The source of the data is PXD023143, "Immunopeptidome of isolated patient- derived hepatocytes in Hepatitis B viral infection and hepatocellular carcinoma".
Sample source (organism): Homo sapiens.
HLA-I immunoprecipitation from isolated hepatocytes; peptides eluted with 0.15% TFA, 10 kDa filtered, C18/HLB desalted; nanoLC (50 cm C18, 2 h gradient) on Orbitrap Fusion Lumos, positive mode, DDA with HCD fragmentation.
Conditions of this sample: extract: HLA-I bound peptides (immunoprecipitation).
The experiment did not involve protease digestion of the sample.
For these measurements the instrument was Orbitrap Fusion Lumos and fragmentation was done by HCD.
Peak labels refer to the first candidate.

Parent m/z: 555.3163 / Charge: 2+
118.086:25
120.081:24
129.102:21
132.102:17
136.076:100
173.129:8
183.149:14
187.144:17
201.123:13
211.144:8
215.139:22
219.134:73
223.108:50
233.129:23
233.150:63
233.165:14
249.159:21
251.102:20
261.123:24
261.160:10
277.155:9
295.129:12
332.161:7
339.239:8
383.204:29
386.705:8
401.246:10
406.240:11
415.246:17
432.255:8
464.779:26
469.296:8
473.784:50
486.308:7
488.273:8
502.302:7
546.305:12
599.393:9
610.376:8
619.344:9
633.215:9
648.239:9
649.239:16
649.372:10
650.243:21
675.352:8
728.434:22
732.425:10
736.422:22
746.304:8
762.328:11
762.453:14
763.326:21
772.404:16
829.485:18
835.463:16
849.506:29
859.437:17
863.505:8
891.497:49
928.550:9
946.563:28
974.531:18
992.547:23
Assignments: 118.086 -> y1; 120.081 -> imm. F; 136.076 -> imm. Y; 183.149 -> internal-PI-CO; 201.123 -> y2-H2O; 211.144 -> internal-PI; 219.134 -> y2; 233.129 -> a2; 233.165 -> internal-FI-CO; 261.123 -> b2; 261.160 -> internal-FI; 339.239 -> internal-PIK; 464.779 -> y8-H2O(2+); 473.784 -> y8(2+); 486.308 -> internal-PIKF; 502.302 -> b4; 546.305 -> parent-H2O(2+); 599.393 -> internal-PIKFI; 649.372 -> b5; 728.434 -> internal-PIKFIE; 736.422 -> y6; 762.453 -> b6; 849.506 -> y7; 863.505 -> a7; 891.497 -> b7; 928.550 -> y8-H2O; 946.563 -> y8; 974.531 -> b8-H2O; 992.547 -> b8
Ranked matches:
  YPIKFIETV	0.99
Molecular formula: C55H84N10O14 | Calculated mass: 1108.6168 Da | Mass error: +1.1 ppm | Bonds covered: 8 of 8 | Protein match: Transmembrane protein 47 (TMEM47, Q9BQJ4) | Position in protein: 133-141 | Measured neutral mass: 1108.618 Da | Order taken from the database: none